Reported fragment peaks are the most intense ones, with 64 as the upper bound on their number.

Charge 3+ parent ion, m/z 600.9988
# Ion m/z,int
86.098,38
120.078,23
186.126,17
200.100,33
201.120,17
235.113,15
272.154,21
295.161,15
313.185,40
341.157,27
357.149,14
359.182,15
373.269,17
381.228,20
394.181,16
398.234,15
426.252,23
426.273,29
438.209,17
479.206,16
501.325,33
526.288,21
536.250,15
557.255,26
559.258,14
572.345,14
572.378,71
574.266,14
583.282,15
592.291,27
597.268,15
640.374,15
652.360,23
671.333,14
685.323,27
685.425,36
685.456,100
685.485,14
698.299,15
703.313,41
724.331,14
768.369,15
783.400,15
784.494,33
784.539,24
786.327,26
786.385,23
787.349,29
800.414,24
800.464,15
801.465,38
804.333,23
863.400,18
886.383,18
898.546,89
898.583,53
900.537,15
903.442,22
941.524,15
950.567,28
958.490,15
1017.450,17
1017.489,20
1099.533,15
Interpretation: TGLSSEQTVNVLAQILK (high)
Theoretical neutral mass: 1799.9993 Da | Mass error: -13.7 ppm | Cleavages seen: 5 of 16 | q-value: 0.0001 | Source protein: General transcription factor IIF subunit 1 (GTF2F1, P35269) | Residues: 482-498 | Protein's organism: Homo sapiens
Interpreted peaks: {"y(5)+": 572.378, "y(6)+": 685.456, "y(7)+": 784.539, "y(8)+": 898.583, "b(7)+": 703.313, "b(9)+": 903.442, "b(10)+": 1017.489, "b(6)-H2O+": 557.255, "b(7)-H2O+": 685.323, "b(8)-NH3+": 787.349, "b(11)-NH3+": 1099.533, "int VNV": 313.185, "int VNVL": 426.273, "immonium L/I": 86.098}

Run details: The sample was taken from Homo sapiens. The sample: strain: 201B7 induced pluripotent stem cell line (passage 32); material: cell lysate tryptic digest. Proteins were proteolysed with trypsin. The instrument used was TripleTOF 5600.